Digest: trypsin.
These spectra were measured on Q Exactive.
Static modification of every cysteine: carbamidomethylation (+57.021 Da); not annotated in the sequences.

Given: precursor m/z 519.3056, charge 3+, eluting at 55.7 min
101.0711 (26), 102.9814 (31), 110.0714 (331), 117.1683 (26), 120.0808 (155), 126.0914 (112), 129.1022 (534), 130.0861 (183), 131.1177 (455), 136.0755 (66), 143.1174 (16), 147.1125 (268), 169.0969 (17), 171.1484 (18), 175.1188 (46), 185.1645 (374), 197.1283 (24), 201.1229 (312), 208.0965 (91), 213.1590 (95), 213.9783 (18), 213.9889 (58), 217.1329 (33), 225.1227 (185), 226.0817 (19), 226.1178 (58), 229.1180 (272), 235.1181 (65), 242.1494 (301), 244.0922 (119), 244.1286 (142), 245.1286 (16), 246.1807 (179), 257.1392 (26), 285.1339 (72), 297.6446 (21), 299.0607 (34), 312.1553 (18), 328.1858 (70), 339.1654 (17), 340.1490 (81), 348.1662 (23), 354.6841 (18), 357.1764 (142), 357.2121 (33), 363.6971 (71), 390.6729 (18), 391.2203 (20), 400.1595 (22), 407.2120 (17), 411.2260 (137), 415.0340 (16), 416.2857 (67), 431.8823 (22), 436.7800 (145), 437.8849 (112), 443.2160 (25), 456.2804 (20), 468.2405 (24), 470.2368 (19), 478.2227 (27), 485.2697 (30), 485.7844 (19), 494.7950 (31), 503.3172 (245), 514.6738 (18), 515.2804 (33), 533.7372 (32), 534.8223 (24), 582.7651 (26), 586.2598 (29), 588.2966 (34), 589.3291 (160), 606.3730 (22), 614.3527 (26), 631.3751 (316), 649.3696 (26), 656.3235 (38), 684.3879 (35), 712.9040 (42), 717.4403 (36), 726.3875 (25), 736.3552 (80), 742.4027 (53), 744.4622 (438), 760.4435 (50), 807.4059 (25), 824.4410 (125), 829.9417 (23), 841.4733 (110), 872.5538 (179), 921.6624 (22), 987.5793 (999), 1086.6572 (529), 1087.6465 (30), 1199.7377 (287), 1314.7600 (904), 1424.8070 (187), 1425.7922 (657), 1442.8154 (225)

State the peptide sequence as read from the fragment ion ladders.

Neutral mass 1554.895 Da (precursor m/z 519.3056, 3+).

y ions, from the C-terminus, starting at water plus a proton (19.018):
y1 147.1125: +128.0947 = K
y2 246.1807: +99.0682 = V
y ion 416.2857: +170.1050 = a gap that may be A + V, or G + L/I (this step gives no order)
y ion 503.3172: +87.0315 = S
y ion 631.3751: +128.0579 = Q
y ion 744.4622: +113.0871 = L/I
y ion 872.5538: +128.0916 = K
y ion 987.5793: +115.0255 = D
y ion 1086.6572: +99.0779 = V
y ion 1199.7377: +113.0805 = L/I
y ion 1314.7600: +115.0223 = D
y ion 1442.8154: +128.0554 = Q
Interval from the last y ion to the full peptide (MH+): 113.09 = L/I

From a start of one proton (1.007), the b ions read from the N-terminal end:
b2 242.1494: +241.1421 = a gap that may be L/I + Q (this step gives no order)
b3 357.1764: +115.0270 = D

Reading, N- to C-terminus: LQDLVDKLQS<170.1050>VK (unresolved stretches are given as masses). L = Leu or Ile.

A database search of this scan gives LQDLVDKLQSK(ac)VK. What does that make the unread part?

170.1050 Da is K(ac), whose residues add up to 170.106.
Peptide mass: 1554.898 Da (calculated).

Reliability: 99%
Labelled peaks:
| m/z | ion |
|---|---|
| 101.0711 | immonium Q |
| 126.0914 | immonium K(ac)-17 |
| 129.1022 | y1-18 |
| 130.0861 | y1-17 |
| 143.1174 | immonium K(ac) |
| 147.1125 | y1 |
| 185.1645 | int(LV-28) |
| 201.1229 | int(DL-28) |
| 213.1590 | int(LV) |
| 225.1227 | b2-17 |
| 229.1180 | int(DL) |
| 242.1494 | b2 |
| 244.0922 | int(QD) |
| 244.1286 | int(DK) |
| 246.1807 | y2 |
| 328.1858 | int(DLV) |
| 339.1654 | b3-18 |
| 340.1490 | b3-17 |
| 357.1764 | b3 |
| 357.2121 | int(DKL) |
| 416.2857 | y3 |
| 436.7800 | y7^2 |
| 443.2160 | int(DLVD) |
| 456.2804 | int(LVDK) |
| 485.2697 | int(DKLQ) |
| 485.7844 | y8-17^2 |
| 503.3172 | y4 |
| 534.8223 | y9-18^2 |
| 614.3527 | y5-17 |
| 631.3751 | y5 |
| 649.3696 | y11-17^2 |
| 712.9040 | y12-18^2 |
| 744.4622 | y6 |
| 872.5538 | y7 |
| 987.5793 | y8 |
| 1086.6572 | y9 |
| 1199.7377 | y10 |
| 1314.7600 | y11 |
| 1424.8070 | y12-18 |
| 1425.7922 | y12-17 |
| 1442.8154 | y12 |